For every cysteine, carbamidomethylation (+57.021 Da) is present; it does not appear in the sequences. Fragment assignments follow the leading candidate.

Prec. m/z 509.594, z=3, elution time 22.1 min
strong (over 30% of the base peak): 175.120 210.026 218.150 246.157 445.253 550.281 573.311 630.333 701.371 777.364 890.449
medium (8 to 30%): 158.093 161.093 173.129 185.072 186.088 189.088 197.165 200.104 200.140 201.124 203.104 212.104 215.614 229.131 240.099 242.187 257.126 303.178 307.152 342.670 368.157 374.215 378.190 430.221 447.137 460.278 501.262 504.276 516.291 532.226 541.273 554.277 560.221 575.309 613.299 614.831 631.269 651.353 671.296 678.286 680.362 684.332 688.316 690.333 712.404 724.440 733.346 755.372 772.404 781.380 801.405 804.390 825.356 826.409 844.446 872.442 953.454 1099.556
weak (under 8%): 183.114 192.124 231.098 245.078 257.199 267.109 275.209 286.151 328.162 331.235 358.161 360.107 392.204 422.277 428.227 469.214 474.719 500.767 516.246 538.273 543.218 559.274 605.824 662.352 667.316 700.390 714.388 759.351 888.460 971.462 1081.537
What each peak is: 175.120 -> y1+ +R, 246.157 -> y2+ +A, 303.178 -> y3+ +G, 374.215 -> y4+ +A, 445.253 -> y5+ +A, 516.291 -> y6+ +A, 573.311 -> y7+ +G, 630.333 -> y8+ +G, 701.371 -> y9+ +A, 772.404 -> y10+ +A, 613.299 -> b5+, 684.332 -> b6+ +A, 755.372 -> b7+ +A, 826.409 -> b8+ +A, 158.093 -> y1-NH3+, 229.131 -> y2-NH3+, 286.151 -> y3-NH3+, 428.227 -> y5-NH3+, 201.124 -> a2+, 186.088 -> AGG internal, 200.104 -> AAG internal, 257.126 -> AAGG internal, 328.162 -> QQA internal
Best match: VEQQQAAAAGGAAAGAR - near certain
Mods: none
Chemical formula: C61H103N23O23
Calculated monoisotopic mass: 1525.7597 Da
Measured neutral mass: 1525.760 Da
Likely interfering peptide: KLSDDEIAK (2+), giving 218.150 -> y2+, 242.187 -> b2+, 331.235 -> y3+, 460.278 -> y4+, 559.274 -> b5+, 575.309 -> y5+, 688.316 -> b6+, 690.333 -> y6+, 777.364 -> y7+, 801.405 -> b7+, 872.442 -> b8+, 890.449 -> y8+

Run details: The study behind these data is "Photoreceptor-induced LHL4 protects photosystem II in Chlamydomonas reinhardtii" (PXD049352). The specimen is from Chlamydomonas reinhardtii. Enzymatic digestion was performed using trypsin. The mass spectrometer was Orbitrap Exploris 480.